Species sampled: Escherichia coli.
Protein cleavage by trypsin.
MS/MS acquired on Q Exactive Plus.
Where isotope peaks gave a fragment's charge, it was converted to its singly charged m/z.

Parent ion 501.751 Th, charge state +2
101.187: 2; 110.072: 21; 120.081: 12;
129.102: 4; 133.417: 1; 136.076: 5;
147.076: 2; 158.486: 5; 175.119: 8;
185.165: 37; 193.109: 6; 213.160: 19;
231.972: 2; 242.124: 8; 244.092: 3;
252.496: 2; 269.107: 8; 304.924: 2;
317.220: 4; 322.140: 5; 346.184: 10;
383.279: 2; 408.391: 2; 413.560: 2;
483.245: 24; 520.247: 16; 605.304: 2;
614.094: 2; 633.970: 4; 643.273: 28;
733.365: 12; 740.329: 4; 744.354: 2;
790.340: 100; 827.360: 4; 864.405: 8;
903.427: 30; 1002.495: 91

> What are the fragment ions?
175.119: y1; 346.184: y4; 483.245: y5; 242.124: y5++; 643.273: y6; 322.140: y6++; 790.340: y7; 903.427: y8; 213.160: b2; 185.165: a2; 1002.495: precursor; 110.072: imm. H; 120.081: imm. F

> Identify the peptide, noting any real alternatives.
{"VLFC[Carbamidomethyl]HGGGR": "very strong, 99%"}